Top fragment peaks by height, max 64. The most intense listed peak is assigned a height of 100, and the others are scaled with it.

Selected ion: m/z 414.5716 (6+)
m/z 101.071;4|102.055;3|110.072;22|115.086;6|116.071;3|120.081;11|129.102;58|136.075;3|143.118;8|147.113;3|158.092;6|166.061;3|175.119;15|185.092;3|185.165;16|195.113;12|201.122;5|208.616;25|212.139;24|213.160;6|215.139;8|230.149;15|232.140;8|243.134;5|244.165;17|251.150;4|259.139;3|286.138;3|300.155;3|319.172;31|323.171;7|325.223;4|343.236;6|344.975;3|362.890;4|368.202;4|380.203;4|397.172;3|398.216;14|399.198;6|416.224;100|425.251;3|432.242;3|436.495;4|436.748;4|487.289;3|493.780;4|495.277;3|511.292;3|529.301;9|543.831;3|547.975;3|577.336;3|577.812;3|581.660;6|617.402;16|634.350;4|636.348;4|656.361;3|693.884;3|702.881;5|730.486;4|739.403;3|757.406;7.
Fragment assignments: Q immonium (101.071) | E immonium (102.055) | H immonium (110.072) | F immonium (120.081) | y(1)-NH3+ (158.092) | y(1)+ (175.119) | internal PS (185.092) | internal PP (195.113) | y(4)++ (208.616) | b(2)-H2O+ (212.139) | internal IE-CO (215.139) | b(2)+ (230.149) | y(2)+ (232.140) | internal IE (243.134) | internal IH (251.150) | internal GLD (286.138) | internal IEG (300.155) | y(3)+ (319.172) | internal PPQ (323.171) | b(3)-H2O+ (325.223) | b(3)+ (343.236) | y(4)-H2O+ (398.216) | y(4)-NH3+ (399.198) | y(4)+ (416.224) | b(9)-H2O++ (495.277) | b(5)+ (529.301) | b(10)++ (577.812) | b(11)++ (634.350) | b(12)-H2O++ (693.884) | b(12)++ (702.881) | b(7)-H2O+ (739.403) | b(7)+ (757.406)
Rank 1: TKIEGLDIHFIHVKPPQLPSGR (99%)
Mods: none; Molecular formula: C114H184N32O30; Calculated monoisotopic mass: 2481.3856 Da; Error: +0.1 ppm; Intensity explained: 64%; Cleavages seen: 11 of 21; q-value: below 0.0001; Protein match: Epoxide hydrolase 1 (Ephx1, Q9D379); Location: 118-139; Neutral mass: 2481.386 Da; Residues the ladder does not order: T1-K2, E4-G5, L6-D7, I8-F10, V13-L18

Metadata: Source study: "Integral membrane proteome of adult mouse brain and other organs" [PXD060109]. The biological material was derived from Mus musculus. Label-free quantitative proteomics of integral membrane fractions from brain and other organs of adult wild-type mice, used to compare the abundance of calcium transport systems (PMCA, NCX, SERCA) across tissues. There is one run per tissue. Proteolytic enzyme: trypsin.